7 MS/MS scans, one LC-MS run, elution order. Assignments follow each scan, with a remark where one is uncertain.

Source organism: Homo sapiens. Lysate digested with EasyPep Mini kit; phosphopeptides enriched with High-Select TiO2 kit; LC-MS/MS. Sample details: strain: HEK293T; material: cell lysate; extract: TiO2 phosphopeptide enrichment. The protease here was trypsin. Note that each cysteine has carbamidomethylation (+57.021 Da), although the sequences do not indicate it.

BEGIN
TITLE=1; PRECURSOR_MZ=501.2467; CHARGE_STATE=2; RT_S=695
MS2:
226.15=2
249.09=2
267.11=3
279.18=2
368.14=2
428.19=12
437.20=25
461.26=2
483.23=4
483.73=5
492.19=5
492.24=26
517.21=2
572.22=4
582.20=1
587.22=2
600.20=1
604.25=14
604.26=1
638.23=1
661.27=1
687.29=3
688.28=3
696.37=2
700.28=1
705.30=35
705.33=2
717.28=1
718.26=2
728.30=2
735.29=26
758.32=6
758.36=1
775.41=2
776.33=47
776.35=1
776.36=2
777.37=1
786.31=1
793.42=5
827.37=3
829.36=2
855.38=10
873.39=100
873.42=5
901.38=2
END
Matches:
- KPATSY[Phospho]VR | 99%
Peak identities:
226.15 b2
279.18 b3-H2O
428.19 y7-H2O(2+)
437.20 y7(2+)
492.24 prec-H2O(2+)
517.21 y3
587.22 y4-NH3
600.20 int PATSY[Phospho]
604.25 y4
687.29 y5-H2O
705.30 y5
728.30 b6
758.32 y6-H2O
776.33 y6
827.37 b7
855.38 y7-H2O
873.39 y7

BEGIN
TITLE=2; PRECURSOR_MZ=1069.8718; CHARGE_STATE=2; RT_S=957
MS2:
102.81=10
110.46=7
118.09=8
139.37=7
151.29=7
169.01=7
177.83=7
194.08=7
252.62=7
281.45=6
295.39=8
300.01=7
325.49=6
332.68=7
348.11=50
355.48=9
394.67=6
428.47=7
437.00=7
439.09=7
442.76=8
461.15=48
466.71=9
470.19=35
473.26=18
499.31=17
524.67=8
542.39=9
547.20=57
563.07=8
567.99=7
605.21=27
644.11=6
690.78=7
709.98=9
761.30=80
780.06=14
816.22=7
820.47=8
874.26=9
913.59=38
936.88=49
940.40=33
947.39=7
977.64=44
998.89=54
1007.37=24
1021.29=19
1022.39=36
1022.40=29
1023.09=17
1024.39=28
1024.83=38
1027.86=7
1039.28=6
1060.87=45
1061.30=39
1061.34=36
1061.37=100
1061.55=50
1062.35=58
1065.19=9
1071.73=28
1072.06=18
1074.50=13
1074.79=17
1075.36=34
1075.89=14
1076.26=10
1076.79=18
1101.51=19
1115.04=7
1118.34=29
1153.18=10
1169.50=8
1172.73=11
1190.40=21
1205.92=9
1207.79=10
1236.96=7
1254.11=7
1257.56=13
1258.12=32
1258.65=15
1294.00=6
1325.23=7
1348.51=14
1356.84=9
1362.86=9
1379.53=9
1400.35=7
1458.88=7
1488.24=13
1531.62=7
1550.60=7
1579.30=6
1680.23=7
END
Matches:
- WCNSGSQEEGY[Phospho]SQY[Phospho]QR | 90%
Peak identities:
461.15 b3
605.21 b5
761.30 y5
1060.87 prec-H2O(2+)
1061.34 y7
1061.37 prec-NH3(2+)
1190.40 y8

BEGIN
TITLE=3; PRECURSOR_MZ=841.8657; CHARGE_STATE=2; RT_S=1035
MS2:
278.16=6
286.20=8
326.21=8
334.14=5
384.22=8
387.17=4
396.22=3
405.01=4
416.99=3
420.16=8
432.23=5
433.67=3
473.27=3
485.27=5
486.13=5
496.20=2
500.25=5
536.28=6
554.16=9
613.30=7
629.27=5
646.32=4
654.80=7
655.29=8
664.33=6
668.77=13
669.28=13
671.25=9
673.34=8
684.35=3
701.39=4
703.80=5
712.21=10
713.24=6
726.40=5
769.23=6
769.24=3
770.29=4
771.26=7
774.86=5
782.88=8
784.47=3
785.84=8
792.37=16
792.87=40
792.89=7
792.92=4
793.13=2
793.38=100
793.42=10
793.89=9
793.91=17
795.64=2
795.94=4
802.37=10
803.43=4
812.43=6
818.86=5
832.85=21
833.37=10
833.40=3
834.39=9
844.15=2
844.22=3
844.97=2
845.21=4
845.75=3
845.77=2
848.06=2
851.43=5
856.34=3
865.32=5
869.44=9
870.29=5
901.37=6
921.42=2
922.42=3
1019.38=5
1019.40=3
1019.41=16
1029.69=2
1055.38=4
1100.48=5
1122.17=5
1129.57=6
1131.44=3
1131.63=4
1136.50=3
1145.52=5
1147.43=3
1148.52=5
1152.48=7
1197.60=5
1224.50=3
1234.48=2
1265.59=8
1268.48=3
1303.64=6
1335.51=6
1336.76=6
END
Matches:
- YLATSQPRPDSSGS[Phospho]H | 80%
- YLATSQPRPDS[Phospho]SGSH | 15%
Peak identities, assuming the first:
536.28 b5
554.16 y5
646.32 b6-H2O
654.80 y13-H3PO4(2+)
664.33 b6
703.80 y13(2+)
792.87 prec-H3PO4(2+)
832.85 prec-H2O(2+)
921.42 y9-H3PO4
1019.40 y9
1129.57 b10
1136.50 y11-H3PO4
1234.48 y11
1303.64 b12

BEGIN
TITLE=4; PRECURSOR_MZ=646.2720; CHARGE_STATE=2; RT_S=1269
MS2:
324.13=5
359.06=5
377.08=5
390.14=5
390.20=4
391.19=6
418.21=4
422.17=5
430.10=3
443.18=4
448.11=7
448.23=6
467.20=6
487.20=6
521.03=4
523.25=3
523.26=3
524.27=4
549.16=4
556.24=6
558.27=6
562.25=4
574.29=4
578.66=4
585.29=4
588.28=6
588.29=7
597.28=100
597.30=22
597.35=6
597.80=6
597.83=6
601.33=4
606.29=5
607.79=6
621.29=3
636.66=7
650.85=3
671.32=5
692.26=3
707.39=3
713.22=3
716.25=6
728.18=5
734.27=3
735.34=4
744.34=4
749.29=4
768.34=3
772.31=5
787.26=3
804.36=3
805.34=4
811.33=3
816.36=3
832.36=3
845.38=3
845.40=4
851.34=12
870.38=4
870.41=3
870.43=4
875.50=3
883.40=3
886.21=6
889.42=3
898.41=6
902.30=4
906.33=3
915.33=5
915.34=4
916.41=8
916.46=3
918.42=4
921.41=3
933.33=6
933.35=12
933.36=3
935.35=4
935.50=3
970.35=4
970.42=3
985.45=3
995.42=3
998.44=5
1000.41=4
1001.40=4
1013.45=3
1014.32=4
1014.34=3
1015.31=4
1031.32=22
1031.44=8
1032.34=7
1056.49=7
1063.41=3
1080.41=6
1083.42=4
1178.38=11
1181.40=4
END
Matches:
- HADYIASYGS[Phospho]K | 85%
- HADYIAS[Phospho]YGSK | 10%
Peak identities, assuming the first:
324.13 b3
523.25 y5-H3PO4
597.28 prec-H3PO4(2+)
671.32 b6
692.26 y6
707.39 y7-H3PO4
805.34 y7
870.43 y8-H3PO4
921.41 b8
985.45 y9-H3PO4
1056.49 y10-H3PO4
1083.42 y9

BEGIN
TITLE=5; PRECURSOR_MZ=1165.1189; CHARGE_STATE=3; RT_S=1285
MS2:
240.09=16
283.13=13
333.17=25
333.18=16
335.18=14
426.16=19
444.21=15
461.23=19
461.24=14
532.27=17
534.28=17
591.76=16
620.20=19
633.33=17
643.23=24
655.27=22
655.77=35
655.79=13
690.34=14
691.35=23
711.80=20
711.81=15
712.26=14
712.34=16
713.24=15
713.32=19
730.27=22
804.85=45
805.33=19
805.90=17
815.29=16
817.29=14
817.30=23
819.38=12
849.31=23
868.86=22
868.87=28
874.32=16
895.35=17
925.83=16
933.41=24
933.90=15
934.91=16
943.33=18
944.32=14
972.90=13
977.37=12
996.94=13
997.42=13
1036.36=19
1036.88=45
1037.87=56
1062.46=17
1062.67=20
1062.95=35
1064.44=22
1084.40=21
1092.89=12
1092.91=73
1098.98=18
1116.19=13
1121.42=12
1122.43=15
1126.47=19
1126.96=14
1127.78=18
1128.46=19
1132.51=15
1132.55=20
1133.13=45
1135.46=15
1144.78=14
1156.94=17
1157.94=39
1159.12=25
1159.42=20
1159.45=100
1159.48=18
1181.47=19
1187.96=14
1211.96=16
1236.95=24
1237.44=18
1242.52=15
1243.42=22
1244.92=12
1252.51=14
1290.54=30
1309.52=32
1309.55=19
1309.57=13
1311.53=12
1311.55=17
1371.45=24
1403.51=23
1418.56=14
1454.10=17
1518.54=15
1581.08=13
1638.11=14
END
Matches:
- EGGGDS[Phospho]SASSPTEEEQEQGEIGACSDEGTAQEGK | 30%
- EGGGDSSASS[Phospho]PTEEEQEQGEIGACSDEGTAQEGK | 30%
- EGGGDSS[Phospho]ASSPTEEEQEQGEIGACSDEGTAQEGK | 25%
- EGGGDSSAS[Phospho]SPTEEEQEQGEIGACSDEGTAQEGK | 10%
Peak identities, assuming the first:
333.18 y3
444.21 y4-NH3
461.23 y4
532.27 y5
633.33 y6
643.23 b8-H3PO4
655.27 y13(2+)
690.34 y7
711.81 y14(2+)
730.27 b9-H3PO4
804.85 y16(2+)
817.30 b10-H3PO4
819.38 y8
868.87 y17(2+)
933.41 y18(2+)
997.42 y19(2+)
1126.47 y21(2+)
1159.12 prec-H2O(3+)
1159.45 prec-NH3(3+)
1181.47 y11
1252.51 y12
1309.52 y13
1371.45 b14

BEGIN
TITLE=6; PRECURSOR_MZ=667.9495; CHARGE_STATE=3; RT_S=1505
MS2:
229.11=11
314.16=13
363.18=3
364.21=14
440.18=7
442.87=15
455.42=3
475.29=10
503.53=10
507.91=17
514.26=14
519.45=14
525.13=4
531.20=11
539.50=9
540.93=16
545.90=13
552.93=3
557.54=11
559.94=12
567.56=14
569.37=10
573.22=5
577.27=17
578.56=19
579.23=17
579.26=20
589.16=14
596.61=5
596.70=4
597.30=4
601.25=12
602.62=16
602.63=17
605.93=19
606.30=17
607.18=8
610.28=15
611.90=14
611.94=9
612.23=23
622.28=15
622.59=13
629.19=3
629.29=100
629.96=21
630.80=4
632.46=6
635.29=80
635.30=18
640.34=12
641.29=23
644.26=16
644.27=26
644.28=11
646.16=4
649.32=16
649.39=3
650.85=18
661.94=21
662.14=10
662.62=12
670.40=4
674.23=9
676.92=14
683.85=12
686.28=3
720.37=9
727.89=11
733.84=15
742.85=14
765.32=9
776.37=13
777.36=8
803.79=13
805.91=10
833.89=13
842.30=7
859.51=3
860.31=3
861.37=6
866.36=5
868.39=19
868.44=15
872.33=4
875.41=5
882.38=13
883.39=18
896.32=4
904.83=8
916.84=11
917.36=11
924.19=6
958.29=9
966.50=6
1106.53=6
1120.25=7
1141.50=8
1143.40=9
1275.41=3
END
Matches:
- APS[Phospho]DSSLGT[Phospho]PSDGRPELR | 35%
- APS[Phospho]DSSLGTPS[Phospho]DGRPELR | 15%
- APS[Phospho]DSS[Phospho]LGTPSDGRPELR | 10%
- APSDS[Phospho]SLGT[Phospho]PSDGRPELR | 10%
Peak identities, assuming the first:
364.21 y6(2+)
440.18 b5-H3PO4
607.18 b6-H2O
635.29 prec-H3PO4(3+)
640.34 y12-H3PO4(2+)
644.27 y17(3+)
661.94 prec-H2O(3+)
670.40 y5
683.85 y13-H3PO4(2+)
776.37 y14(2+)
868.39 y16-H3PO4(2+)
917.36 y16(2+)
958.29 b9-H2O
1275.41 b12

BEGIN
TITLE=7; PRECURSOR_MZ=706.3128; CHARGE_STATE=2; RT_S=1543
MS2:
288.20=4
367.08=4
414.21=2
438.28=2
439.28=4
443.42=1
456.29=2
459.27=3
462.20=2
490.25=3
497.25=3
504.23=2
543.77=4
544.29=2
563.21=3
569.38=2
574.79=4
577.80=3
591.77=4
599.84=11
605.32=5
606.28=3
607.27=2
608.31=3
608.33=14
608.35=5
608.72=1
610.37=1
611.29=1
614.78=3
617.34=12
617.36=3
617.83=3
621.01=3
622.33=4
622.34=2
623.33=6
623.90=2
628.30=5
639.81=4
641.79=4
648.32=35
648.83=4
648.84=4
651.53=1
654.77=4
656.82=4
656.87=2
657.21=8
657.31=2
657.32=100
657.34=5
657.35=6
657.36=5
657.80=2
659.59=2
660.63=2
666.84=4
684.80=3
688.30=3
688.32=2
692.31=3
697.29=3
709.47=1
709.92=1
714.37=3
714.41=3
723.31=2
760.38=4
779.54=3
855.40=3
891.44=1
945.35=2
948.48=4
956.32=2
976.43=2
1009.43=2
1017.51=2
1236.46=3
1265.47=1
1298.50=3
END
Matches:
- LRSVS[Phospho]S[Phospho]YGNIR | 60%
- LRSVS[Phospho]SY[Phospho]GNIR | 15%
- LRSVSS[Phospho]Y[Phospho]GNIR | 10%
- LRS[Phospho]VSS[Phospho]YGNIR | 5%
Peak identities, assuming the first:
288.20 y2
438.28 b4-H2O
456.29 b4
459.27 y4
563.21 y9-NH3(2+)
605.32 y5-NH3
622.33 y5
657.32 prec-H3PO4(2+)
692.31 b6-H3PO4
956.32 y7
1298.50 y10